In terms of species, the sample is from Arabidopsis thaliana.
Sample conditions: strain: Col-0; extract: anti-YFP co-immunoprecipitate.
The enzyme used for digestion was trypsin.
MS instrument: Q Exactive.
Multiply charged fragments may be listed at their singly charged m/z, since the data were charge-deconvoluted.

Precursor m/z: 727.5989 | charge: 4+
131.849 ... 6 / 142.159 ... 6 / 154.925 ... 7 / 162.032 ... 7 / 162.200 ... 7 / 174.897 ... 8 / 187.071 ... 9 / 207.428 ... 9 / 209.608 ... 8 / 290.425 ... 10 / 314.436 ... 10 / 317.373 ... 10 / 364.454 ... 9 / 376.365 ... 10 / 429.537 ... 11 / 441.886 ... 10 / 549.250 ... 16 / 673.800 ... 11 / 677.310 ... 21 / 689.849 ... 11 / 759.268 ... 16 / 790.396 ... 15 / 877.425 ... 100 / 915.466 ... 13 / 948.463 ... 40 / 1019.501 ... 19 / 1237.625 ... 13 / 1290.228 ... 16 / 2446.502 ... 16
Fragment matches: 549.25 y5 | 677.31 y6 +Q | 790.40 y7 +L | 877.43 y8 +S | 948.46 y9 +A | 1019.50 y10 +A | 187.07 internal-DA
What it could be:
- TPQTALSSQVDAVSSEADTAASLQSDAEK | toss-up, 60%
- none of these | toss-up, 40%
Neutral mass: 2906.366 Da